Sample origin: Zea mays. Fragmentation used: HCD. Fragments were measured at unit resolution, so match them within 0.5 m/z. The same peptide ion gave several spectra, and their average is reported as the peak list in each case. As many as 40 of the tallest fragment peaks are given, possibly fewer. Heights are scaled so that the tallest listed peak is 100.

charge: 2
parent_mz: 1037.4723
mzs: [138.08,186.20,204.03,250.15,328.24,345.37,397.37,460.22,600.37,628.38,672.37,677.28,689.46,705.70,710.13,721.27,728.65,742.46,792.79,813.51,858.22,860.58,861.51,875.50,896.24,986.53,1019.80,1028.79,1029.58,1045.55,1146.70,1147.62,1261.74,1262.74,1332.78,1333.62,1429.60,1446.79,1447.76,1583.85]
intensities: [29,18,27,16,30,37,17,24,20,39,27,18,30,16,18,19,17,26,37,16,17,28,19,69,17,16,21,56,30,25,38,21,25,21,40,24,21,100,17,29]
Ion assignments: a(2) 186.20, b(3) 328.24, y(3) 345.37, y(4) 460.22, a(5) 600.37, b(5) 628.38, y(6)-NH3 672.37, y(6) 689.46, b(6) 742.46, y(14)^2 792.79, b(7) 813.51, y(7) 875.50, parent-H2O^2 1028.79, y(9) 1045.55, y(10) 1146.70, y(10) isotope 1147.62, y(11) 1261.74, y(11) isotope 1262.74, y(12) 1332.78, y(12) isotope 1333.62, y(13) 1446.79, y(13) isotope 1447.76, y(14) 1583.85
What it could be: {"NVNYHNADTAVWNDDAVR": "confident, 99%"}
PTMs: none
Chemical formula: C88H128N28O31
Calculated monoisotopic mass: 2072.9300 Da
Explained intensity: 69%
Bond coverage: 11 of 17